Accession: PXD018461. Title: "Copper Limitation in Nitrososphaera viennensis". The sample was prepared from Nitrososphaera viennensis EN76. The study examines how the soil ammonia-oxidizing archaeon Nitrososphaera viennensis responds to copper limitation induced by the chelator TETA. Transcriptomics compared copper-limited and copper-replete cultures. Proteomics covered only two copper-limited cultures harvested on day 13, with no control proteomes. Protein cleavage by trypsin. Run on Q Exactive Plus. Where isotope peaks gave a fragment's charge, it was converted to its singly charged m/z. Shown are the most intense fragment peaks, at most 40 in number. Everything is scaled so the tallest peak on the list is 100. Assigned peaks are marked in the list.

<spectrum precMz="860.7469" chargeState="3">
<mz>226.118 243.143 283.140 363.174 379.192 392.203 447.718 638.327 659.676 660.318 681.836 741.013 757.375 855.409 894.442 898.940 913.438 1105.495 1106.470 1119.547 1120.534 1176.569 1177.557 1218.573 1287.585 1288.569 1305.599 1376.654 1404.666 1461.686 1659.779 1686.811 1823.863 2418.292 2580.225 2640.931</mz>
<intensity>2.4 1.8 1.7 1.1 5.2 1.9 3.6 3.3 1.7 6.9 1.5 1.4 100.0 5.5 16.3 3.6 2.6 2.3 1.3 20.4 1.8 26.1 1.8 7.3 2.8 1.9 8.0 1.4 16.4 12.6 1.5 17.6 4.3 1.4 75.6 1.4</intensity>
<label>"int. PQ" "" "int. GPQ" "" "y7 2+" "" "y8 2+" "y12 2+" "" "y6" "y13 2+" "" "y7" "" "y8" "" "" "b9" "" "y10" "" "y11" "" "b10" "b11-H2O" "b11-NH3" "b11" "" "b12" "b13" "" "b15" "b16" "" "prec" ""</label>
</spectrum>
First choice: ETEEDRLMTLSVGPQHPGSGHFR
Conf.: 0.90
Next best: nothing close
Modifications: none
Molecular formula: C109H170N34O37S
Precursor error: +0.1 ppm
Share of listed intensity explained: 92%
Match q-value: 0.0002
Protein match: NADH-quinone oxidoreductase subunit D (nuoD, A0A060HPD0)
Protein's organism: Nitrososphaera viennensis
Neutral mass: 2579.219 Da
Order taken from the database: E1-T9, P14-Q15, G18-R23